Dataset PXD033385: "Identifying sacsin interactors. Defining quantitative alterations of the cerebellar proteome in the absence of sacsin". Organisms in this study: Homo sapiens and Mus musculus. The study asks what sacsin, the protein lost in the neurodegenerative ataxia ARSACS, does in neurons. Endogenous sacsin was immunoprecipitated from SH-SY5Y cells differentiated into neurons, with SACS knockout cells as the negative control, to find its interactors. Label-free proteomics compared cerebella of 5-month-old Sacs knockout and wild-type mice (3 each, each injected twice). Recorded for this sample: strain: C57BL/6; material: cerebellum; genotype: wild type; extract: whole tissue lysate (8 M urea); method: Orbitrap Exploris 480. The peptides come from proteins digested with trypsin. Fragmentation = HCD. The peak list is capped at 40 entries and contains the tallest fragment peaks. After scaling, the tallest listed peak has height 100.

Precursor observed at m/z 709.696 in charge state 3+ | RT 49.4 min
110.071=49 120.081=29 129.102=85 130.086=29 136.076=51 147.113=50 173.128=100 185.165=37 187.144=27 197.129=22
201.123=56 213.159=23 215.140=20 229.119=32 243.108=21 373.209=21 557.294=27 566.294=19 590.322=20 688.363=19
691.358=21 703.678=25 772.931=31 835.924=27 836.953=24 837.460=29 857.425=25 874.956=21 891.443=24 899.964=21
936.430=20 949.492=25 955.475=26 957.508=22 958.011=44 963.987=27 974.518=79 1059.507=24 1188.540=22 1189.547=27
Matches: {"SLQQMVLSHEPSVTSVQEK": "90%"}
Modified residues: none | Formula: C90H151N25O32S | Theoretical neutral mass: 2126.0678 Da | Bonds covered: 7 of 18 | Source protein: Nesprin-1 (Syne1, Q6ZWR6) | Protein's organism: Mus musculus | Neutral mass: 2126.066 Da | Residues the ladder does not order: S1-L2, M5-E10, P11-V13, S15-E18
Peak assignments:
ion	m/z
imm(H)	110.071
y1-H2O	129.102
y1-NH3	130.086
y1	147.113
a2	173.128
int. VL-CO	185.165
b2	201.123
int. VL	213.159
y5	590.322
y6	691.358
y15++	835.924
y16-NH3++	891.443
y16++	899.964
y17-NH3++	955.475
y17++	963.987
y9	974.518